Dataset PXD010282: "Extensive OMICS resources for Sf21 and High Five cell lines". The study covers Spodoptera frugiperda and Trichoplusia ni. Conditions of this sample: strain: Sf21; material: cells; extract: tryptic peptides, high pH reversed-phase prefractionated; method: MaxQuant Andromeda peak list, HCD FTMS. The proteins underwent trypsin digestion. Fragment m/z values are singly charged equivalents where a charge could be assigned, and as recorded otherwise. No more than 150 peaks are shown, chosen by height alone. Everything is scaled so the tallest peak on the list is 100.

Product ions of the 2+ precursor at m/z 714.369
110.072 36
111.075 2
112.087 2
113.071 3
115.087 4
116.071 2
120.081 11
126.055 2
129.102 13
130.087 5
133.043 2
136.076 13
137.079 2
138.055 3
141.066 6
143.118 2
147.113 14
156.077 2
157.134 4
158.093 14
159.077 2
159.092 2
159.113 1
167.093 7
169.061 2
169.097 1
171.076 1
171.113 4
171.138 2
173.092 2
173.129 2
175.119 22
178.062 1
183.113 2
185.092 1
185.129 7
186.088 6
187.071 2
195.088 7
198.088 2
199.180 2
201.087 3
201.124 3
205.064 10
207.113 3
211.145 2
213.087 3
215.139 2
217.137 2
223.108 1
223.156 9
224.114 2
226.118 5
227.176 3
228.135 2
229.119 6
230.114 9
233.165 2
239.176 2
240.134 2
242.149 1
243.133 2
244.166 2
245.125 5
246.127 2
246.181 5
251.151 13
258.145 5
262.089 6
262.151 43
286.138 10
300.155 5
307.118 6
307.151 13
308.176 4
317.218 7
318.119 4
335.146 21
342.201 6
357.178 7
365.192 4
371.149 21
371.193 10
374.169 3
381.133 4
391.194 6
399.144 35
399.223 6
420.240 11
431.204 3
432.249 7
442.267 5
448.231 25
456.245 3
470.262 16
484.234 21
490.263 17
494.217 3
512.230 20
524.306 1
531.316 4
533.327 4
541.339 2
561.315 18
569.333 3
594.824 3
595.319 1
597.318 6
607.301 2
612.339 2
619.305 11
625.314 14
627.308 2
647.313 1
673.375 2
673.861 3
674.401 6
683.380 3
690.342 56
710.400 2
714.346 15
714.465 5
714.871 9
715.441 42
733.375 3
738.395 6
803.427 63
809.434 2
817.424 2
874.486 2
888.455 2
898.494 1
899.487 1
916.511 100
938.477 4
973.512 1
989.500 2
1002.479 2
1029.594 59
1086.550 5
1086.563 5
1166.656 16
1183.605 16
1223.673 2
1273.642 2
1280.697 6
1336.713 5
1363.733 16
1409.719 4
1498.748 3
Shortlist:
* M[Oxidation]GGHLLIAEVESR - secure, 99%
Mods: oxidation on M1 | Molecular formula: C60H102N18O20S | Monoisotopic mass: 1426.7238 Da | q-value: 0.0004 | Residues the ladder does not order: none
Matched peaks:
y1+ 175.119
y2+ 262.151
y3+ 391.194
y4+ 490.263
y5+ 619.305
y6+ 690.342
y7+ 803.427
y8+ 916.511
y9+ 1029.594
y10+ 1166.656
y11+ 1223.673
y11++ 612.339
y12+ 1280.697
b2+ 205.064
b3+ 262.089
b4+ 399.144
b5+ 512.230
b6+ 625.314
b7+ 738.395
b8+ 809.434
b9+ 938.477
b12++ 627.308
y1-NH3+ 158.093
y2-NH3+ 245.125
y3-NH3+ 374.169
y8-H2O+ 898.494
y8-NH3+ 899.487
b2-CH4SO+ 141.066
b3-CH4SO+ 198.088
b4-CH4SO+ 335.146
b4-H2O+ 381.133
b5-CH4SO+ 448.231
b5-H2O+ 494.217
b6-CH4SO+ 561.315
b6-H2O+ 607.301
b7-CH4SO+ 674.401
a4+ 371.149
a5+ 484.234
a6+ 597.318
a7+ 710.400
int. IA-CO 157.134
int. GH-CO 167.093
int. AE-CO 173.092
int. IA 185.129
int. GH 195.088
int. LL-CO 199.180
int. AE 201.087
int. EV-CO 201.124
int. HL-CO 223.156
int. LL 227.176
int. EV 229.119
int. HL 251.151
int. AEV 300.155
int. GGHL 365.192
immonium H 110.072
immonium R-NH3 112.087
immonium H M+1 111.075